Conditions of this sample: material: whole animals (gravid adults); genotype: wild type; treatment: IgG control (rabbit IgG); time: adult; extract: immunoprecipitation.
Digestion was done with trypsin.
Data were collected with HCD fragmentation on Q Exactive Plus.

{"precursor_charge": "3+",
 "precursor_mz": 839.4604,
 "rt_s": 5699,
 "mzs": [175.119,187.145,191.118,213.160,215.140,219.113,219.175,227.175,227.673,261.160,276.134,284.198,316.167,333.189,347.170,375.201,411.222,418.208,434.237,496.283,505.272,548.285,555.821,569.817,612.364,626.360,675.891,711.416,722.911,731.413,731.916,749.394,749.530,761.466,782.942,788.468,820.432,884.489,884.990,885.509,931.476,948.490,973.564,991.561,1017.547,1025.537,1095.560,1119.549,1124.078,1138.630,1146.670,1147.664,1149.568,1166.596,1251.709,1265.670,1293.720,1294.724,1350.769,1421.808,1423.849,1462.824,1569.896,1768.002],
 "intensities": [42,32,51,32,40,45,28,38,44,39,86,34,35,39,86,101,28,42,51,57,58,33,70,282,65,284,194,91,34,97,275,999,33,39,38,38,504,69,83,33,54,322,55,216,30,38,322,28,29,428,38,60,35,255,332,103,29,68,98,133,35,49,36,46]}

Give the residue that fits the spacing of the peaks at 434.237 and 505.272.
The gap is 71.035, which matches alanine (A), residue mass 71.037.

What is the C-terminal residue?
R (arginine).

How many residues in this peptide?
24 residues in total.

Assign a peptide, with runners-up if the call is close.
ALVLHGGLTEFIVAFQAPFATTGR
Certainty: 99%
Other contenders: -

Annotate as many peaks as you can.
175.119  y1
187.145  internal LT-CO
191.118  internal AF-CO
213.160  internal LV
215.140  internal LT
219.113  internal AF
261.160  internal FI
276.134  internal FQ
284.198  b3
316.167  y3-NH3
333.189  y3
347.170  internal AFQ
375.201  y7++
418.208  internal AFQA
434.237  y4
496.283  b10++
505.272  y5
548.285  y10++
569.817  b11++
626.360  b12++
675.891  b13++
711.416  b14++
749.394  y7
761.466  b8
820.432  y8
884.489  b17++
884.990  b17++ iso1
931.476  y9-NH3
948.490  y9
991.561  b10
1095.560  y10
1138.630  b11
1149.568  y11-NH3
1166.596  y11
1251.709  b12
1265.670  y12
1350.769  b13
1421.808  b14
1768.002  b17